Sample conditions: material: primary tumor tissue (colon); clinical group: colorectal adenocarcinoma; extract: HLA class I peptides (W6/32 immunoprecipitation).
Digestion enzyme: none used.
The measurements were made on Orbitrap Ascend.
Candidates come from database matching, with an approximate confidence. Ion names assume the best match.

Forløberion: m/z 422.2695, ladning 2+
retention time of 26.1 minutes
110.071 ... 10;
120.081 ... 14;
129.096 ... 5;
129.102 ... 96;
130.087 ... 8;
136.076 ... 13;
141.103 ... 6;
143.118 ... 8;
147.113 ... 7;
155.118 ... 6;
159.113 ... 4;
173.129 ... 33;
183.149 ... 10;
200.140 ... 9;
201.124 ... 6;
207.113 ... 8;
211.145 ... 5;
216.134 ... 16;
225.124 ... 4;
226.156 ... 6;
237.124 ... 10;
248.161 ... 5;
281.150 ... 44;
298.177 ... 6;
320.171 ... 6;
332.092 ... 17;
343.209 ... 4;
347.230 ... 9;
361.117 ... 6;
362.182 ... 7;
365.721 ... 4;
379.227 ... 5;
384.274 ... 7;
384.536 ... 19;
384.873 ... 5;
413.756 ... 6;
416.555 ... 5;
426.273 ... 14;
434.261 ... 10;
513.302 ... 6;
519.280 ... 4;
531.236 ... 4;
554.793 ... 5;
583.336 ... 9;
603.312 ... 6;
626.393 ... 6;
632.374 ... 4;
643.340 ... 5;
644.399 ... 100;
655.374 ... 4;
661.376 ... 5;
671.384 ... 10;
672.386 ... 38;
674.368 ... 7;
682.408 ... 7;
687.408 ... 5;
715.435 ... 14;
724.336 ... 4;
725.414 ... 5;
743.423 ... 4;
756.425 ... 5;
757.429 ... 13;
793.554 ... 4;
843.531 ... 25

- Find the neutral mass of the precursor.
  The neutral mass is 842.524 Da, from (m/z − 1.00728) × 2.

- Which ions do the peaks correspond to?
  200.140 → b2
201.124 → y2-H2O
298.177 → PLS internal
347.230 → y3
413.756 → parent-NH3++
426.273 → PLSK internal
434.261 → y4
513.302 → PLSKS internal
626.393 → y6-H2O
644.399 → y6
715.435 → y7
843.531 → parent

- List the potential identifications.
  KAPLSKSL (confidence 98%)

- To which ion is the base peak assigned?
  m/z 644.399 is y6: the last 6 residues (PLSKSL), charge 1+.

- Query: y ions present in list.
  y3, y4, y6 and y7.

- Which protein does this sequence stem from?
  Ubiquitin-associated domain-containing protein 2 (UBAC2, Q8NBM4), residues 12 to 19.